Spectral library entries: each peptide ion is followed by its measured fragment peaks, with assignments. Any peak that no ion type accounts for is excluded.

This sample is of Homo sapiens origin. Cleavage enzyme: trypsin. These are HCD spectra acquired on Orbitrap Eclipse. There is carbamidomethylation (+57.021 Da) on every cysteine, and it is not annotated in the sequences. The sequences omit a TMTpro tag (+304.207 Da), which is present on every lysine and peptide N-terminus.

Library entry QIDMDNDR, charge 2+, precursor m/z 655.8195
m/z:175.118, abundance:999, label:y(1)
m/z:650.254, abundance:654, label:y(5)
m/z:404.187, abundance:629, label:y(3)
m/z:433.272, abundance:360, label:b(1)
m/z:661.382, abundance:288, label:b(3)
m/z:907.448, abundance:157, label:b(5)
m/z:305.213, abundance:147, label:cleaved tag
m/z:1136.508, abundance:115, label:b(7)
m/z:387.161, abundance:94, label:y(3)-NH3
m/z:158.092, abundance:85, label:y(1)-NH3
m/z:765.279, abundance:81, label:y(6)
m/z:878.365, abundance:77, label:y(7)
m/z:546.355, abundance:72, label:b(2)
m/z:273.118, abundance:69, label:y(2)-NH3
m/z:405.277, abundance:55, label:a(1)
Chance of being right: 99%